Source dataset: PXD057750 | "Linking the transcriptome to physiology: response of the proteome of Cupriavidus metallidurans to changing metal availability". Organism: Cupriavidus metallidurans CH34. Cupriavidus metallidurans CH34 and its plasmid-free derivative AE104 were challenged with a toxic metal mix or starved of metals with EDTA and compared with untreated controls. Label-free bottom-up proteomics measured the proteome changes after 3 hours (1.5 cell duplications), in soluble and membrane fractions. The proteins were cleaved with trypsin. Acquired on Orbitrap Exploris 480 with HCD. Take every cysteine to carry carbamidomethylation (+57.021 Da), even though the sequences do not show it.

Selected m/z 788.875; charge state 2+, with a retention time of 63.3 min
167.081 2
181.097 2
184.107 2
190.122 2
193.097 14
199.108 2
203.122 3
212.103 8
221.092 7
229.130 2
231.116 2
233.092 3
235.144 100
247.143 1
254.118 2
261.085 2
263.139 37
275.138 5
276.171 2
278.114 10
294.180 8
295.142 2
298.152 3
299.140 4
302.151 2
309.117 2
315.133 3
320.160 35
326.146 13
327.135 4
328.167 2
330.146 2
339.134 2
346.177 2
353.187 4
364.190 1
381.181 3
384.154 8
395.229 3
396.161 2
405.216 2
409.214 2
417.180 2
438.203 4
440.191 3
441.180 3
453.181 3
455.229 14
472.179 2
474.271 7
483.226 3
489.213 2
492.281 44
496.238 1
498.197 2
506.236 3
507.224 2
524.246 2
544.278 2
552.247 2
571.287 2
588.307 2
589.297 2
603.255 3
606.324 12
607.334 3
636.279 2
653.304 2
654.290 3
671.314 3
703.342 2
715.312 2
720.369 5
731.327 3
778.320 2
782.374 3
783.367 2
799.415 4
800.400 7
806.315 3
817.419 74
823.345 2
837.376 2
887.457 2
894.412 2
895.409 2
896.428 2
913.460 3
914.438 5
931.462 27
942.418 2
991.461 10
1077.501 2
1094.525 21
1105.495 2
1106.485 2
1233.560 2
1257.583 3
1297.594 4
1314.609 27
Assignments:
294.180,y2 +FK
395.229,y3 +T
492.281,y4 +P
606.324,y5 +N
720.369,y6 +N
817.419,y7 +P
409.214,y7^2
931.462,y8 +N
1094.525,y9 +Y
1257.583,y10 +Y
1314.609,y11 +G
263.139,b2 +YV
320.160,b3 +G
483.226,b4 +Y
276.171,y2-H2O
474.271,y4-H2O
589.297,y5-NH3
703.342,y6-NH3
799.415,y7-H2O
800.400,y7-NH3
913.460,y8-H2O
914.438,y8-NH3
1077.501,y9-NH3
1297.594,y11-NH3
302.151,b3-H2O
235.144,a2
455.229,a4
181.097,int PT-H2O
184.107,int NP-CO
193.097,int GY-CO
199.108,int PT
212.103,int NP
221.092,int GY
278.114,int YN
299.140,int YY-CO
326.146,int NPN
327.135,int YY
328.167,int PTF-H2O
346.177,int PTF
384.154,int GYY
440.191,int NPNN
441.180,int YYN
498.197,int GYYN
524.246,int PNNPT
671.314,int PNNPTF
Candidates:
#1 YVGYYNPNNPTFK (prob. 99%)
Mods: none | Intensity explained: 80% | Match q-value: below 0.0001 | Protein: ABC-type transporter, periplasmic component: HAAT family (Rmet_1862, Q1LM85) | Taxon: Cupriavidus metallidurans | Order not fixed by the main ion series: Y1-V2, F12-K13